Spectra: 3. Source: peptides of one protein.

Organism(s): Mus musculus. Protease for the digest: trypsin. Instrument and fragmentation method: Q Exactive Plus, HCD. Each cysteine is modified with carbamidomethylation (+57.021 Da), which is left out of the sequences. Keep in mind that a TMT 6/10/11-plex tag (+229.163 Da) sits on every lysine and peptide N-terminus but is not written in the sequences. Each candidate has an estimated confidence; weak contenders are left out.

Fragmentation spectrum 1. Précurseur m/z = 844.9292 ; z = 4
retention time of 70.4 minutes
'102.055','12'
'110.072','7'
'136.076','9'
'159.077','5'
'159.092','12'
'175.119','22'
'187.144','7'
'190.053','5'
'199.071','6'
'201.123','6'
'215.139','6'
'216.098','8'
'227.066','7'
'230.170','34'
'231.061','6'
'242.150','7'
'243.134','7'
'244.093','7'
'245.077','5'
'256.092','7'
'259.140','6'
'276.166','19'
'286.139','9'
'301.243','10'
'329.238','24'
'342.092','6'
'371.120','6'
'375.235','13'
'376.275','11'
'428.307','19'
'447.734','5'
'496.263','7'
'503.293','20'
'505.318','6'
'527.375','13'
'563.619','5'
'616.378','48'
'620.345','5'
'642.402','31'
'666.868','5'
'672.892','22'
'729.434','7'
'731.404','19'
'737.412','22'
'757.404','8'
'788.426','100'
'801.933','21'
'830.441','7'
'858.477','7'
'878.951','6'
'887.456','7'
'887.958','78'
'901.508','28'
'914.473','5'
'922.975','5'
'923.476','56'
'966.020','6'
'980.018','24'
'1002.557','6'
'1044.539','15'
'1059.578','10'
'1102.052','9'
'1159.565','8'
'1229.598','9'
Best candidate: VVVDSEEKEEGDALEDDGTLGDIQVTR
Est. probability: 0.99
Peak assignments:
  175.119 y1+
  276.166 y2+
  375.235 y3+
  503.293 y4+
  616.378 y5+
  731.404 y6+
  788.426 y7+
  901.508 y8+
  1002.557 y9+
  1059.578 y10+
  329.238 b1+
  428.307 b2+
  527.375 b3+
  642.402 b4+
  729.434 b5+
  858.477 b6+
  672.892 b8++
  737.412 b9++
  801.933 b10++
  830.441 b11++
  887.958 b12++
  923.476 b13++
  980.018 b14++
  1044.539 b15++
  1102.052 b16++
  1159.565 b17++
  259.140 y2-NH3+
  878.951 b12-H2O++
  914.473 b13-H2O++
  1229.598 b19-H2O++
  301.243 a1+
  159.077 internal GT
  187.144 internal TL-CO
  201.123 internal VT
  215.139 internal TL
  227.066 internal ED-H2O
  231.061 internal DD
  242.150 internal IQ
  243.134 internal LE
  244.093 internal GDA
  245.077 internal ED
  286.139 internal LGD
  102.055 imm. E
  230.170 whole tag

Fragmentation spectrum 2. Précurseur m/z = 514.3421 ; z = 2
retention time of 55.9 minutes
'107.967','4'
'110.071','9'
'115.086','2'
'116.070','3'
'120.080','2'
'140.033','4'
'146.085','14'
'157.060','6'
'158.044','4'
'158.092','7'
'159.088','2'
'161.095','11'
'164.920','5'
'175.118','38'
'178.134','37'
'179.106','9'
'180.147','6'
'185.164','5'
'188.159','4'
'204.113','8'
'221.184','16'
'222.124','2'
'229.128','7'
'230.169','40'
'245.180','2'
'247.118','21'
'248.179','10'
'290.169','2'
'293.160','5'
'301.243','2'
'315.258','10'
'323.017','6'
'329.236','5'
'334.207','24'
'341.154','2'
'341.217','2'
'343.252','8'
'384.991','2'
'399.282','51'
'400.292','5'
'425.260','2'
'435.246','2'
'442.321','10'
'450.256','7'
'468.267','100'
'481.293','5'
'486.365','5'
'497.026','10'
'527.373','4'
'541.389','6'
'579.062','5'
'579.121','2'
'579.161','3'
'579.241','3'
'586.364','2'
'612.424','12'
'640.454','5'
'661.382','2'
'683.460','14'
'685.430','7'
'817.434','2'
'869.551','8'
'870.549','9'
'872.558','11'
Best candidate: IVVAAVAR
Est. probability: 0.98
Peak assignments:
  175.118 y1+
  586.364 y6+
  685.430 y7+
  343.252 b1+
  442.321 b2+
  541.389 b3+
  612.424 b4+
  683.460 b5+
  158.092 y1-NH3+
  229.128 y2-NH3+
  315.258 a1+
  230.169 whole tag

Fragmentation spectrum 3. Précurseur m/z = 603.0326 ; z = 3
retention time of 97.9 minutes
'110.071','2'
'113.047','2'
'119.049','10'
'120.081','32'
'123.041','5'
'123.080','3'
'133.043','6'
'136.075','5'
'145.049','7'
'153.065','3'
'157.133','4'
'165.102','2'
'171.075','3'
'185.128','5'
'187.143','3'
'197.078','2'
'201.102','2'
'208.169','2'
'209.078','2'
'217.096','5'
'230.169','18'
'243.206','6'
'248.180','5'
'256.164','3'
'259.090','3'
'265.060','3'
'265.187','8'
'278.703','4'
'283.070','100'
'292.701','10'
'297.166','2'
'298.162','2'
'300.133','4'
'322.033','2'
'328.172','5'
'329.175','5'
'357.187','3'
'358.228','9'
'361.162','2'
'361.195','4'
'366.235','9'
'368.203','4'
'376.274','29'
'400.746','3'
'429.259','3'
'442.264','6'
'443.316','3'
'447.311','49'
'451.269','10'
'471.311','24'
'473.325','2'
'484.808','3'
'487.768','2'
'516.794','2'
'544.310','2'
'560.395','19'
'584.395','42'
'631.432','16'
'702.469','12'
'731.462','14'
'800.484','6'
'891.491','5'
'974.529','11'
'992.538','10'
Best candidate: QIIFCTLAALAK
Est. probability: 0.99
Peak assignments:
  376.274 y1+
  447.311 y2+
  560.395 y3+
  631.432 y4+
  702.469 y5+
  358.228 b1+
  471.311 b2+
  584.395 b3+
  731.462 b4+
  891.491 b5+
  992.538 b6+
  974.529 b6-H2O+
  443.316 a2+
  157.133 internal LA-CO
  185.128 internal LA
  256.164 internal LAA
  120.081 imm. F
  133.043 imm. C(cam)
  230.169 whole tag

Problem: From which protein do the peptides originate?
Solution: tRNA (guanine(27)-N(2))-dimethyltransferase (Trmt1l, A2RSY6).

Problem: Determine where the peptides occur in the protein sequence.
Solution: QIIFCTLAALAK (258-269), VVVDSEEKEEGDALEDDGTLGDIQVTR (324-350), IVVAAVAR (429-436).

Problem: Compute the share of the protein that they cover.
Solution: 6%, that is 47 of 728 residues.